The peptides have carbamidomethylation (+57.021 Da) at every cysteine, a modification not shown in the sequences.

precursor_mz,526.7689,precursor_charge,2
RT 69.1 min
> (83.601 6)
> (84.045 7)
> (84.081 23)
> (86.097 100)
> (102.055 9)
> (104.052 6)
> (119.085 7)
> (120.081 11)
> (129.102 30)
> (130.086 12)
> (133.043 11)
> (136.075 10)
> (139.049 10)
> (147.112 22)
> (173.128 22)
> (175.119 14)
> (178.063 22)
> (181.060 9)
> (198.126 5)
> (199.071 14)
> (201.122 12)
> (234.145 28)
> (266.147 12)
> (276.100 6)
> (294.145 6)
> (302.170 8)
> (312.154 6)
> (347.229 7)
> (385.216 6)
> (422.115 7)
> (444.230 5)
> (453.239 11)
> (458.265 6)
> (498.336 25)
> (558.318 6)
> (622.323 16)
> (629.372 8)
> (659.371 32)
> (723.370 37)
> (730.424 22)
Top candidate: (ac)-SSLTM(ox)QISK, near certain
Elemental formula: C43H77N11O17S | Bond coverage: 5 of 8 | Protein: Aldehyde dehydrogenase (BATR1942_08325, A0ABM5LXD2) | Residues: 2-10 | Species: Bacillus atrophaeus
Marked peaks:
> (83.601 6) (?)
> (84.045 7) (imm. Q-NH3)
> (84.081 23) (imm. K-NH3)
> (86.097 100) (imm. L/I)
> (102.055 9) (a1)
> (104.052 6) (imm. M)
> (119.085 7) (?)
> (120.081 11) (?)
> (129.102 30) (y1-H2O)
> (130.086 12) (y1-NH3)
> (133.043 11) (?)
> (136.075 10) (?)
> (139.049 10) (?)
> (147.112 22) (y1)
> (173.128 22) (int SL-CO)
> (175.119 14) (?)
> (178.063 22) (?)
> (181.060 9) (?)
> (198.126 5) (?)
> (199.071 14) (b2-H2O)
> (201.122 12) (int SL)
> (234.145 28) (y2)
> (266.147 12) (?)
> (276.100 6) (int M(ox)Q)
> (294.145 6) (?)
> (302.170 8) (a3)
> (312.154 6) (b3-H2O)
> (347.229 7) (y3)
> (385.216 6) (?)
> (422.115 7) (?)
> (444.230 5) (?)
> (453.239 11) (y8-H2O^2+)
> (458.265 6) (y4-NH3)
> (498.336 25) (?)
> (558.318 6) (?)
> (622.323 16) (y5)
> (629.372 8) (?)
> (659.371 32) (y6-CH4SO)
> (723.370 37) (y6)
> (730.424 22) (?)

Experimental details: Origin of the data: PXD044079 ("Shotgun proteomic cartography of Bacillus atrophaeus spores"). The biological source of the sample is Bacillus atrophaeus ATCC 9372. Shotgun proteomics was used to catalogue the proteome of Bacillus atrophaeus spores, a biological indicator used to test decontamination procedures. Four spore protein samples were analysed. Experimental condition: strain: ATCC 9372; material: spores; extract: SDS-PAGE single band, trypsin digest. Proteolysis: trypsin. What were the spectra measured on? Q Exactive HF.